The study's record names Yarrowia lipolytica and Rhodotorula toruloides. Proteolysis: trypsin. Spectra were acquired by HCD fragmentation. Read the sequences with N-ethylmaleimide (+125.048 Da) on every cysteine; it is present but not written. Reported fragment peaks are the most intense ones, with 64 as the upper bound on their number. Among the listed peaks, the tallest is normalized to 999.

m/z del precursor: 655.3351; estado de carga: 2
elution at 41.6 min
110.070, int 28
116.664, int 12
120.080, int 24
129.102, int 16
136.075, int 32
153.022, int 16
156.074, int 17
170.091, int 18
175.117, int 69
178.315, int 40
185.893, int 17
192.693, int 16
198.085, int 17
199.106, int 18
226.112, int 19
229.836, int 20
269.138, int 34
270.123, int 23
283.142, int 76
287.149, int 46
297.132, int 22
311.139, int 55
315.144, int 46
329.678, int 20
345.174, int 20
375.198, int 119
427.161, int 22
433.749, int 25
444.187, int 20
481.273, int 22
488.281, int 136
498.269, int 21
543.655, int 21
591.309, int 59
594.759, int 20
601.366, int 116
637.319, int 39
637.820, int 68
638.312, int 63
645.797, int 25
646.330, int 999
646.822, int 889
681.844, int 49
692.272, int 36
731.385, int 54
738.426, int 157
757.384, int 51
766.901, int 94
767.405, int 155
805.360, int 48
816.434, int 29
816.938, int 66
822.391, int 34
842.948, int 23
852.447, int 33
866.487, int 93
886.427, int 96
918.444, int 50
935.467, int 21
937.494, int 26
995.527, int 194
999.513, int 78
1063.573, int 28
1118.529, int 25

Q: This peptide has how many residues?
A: 10 residues.

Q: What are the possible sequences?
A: QWEQHLIAER [almost certain, 99%]

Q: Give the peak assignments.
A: 110.070 Imm-H, 175.117 y1, 287.149 a2, 297.132 b2-H2O, 315.144 b2, 375.198 y3, 427.161 b3-NH3, 433.749 y7²⁺, 444.187 b3, 488.281 y4, 498.269 y8²⁺, 591.309 y9²⁺, 601.366 y5, 646.330 parent-H2O²⁺, 646.822 parent-NH3²⁺, 692.272 b5-NH3, 738.426 y6, 805.360 b6-NH3, 822.391 b6, 866.487 y7, 918.444 b7-NH3, 935.467 b7, 995.527 y8, 1118.529 b9-NH3

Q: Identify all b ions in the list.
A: b2, b3, b6 and b7.

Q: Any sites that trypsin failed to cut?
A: No missed cleavages.

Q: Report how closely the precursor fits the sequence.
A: The error is -1.4 ppm relative to the theoretical m/z of 655.3360.